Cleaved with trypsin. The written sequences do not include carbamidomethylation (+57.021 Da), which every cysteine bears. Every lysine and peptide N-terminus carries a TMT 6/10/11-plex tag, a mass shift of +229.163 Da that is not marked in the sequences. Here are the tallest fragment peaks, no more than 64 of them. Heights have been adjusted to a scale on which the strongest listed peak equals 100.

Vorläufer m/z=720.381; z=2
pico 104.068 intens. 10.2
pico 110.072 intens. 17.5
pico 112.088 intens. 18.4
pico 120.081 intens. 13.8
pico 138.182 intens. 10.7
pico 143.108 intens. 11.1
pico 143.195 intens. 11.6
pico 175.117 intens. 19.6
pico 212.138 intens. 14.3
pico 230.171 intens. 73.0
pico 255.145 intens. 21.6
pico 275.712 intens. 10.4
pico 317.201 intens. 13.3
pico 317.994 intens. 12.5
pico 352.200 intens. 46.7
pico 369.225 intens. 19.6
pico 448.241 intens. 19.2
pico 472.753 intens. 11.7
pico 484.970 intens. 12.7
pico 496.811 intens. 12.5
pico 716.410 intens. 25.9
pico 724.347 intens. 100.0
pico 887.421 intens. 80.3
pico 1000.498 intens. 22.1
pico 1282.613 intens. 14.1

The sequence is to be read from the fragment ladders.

A neutral mass of 1438.747 Da follows from the precursor at m/z 720.381 with charge 2+.

For the y series, read from the C-terminus and start from water plus a proton (19.018):
y1 175.117: +156.099 = R
y3 369.225: +194.108 = possibly P + P
y ion 716.410: +347.185 = a gap, not read here
The gap from the last y ion to the whole peptide (MH+) is 723.34, which corresponds to a gap, not read here

The b series goes from the N-terminus, and its starting value is a proton (1.007):
b1 317.201: +316.194 = S with the terminal +229.16
b2 448.241: +131.040 = M
b4 724.347: +276.106 = tentatively E + F, order unknown
b5 887.421: +163.074 = Y
b6 1000.498: +113.077 = L/I

Across the two ladders, b 1000.498 to the complement of y 369.225: 71.04 = A

The steps fix SM(276.106 Da)YLA(194.108 Da)R, where a mass stands for residues that they leave open. Leu and Ile weigh the same, so both are written L.

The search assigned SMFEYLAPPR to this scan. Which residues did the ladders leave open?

276.106 Da is FE, whose residues add up to 276.111.
194.108 Da is PP, whose residues add up to 194.106.
The peptide's calculated mass is 1438.748 Da.

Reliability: 0.99
Peak annotations:
175.117 y1
369.225 y3
716.410 y6
317.201 b1
448.241 b2
724.347 b4
887.421 b5
1000.498 b6
255.145 y2-NH3
352.200 y3-NH3
112.088 Imm-R-NH3
120.081 Imm-F
230.171 intact tag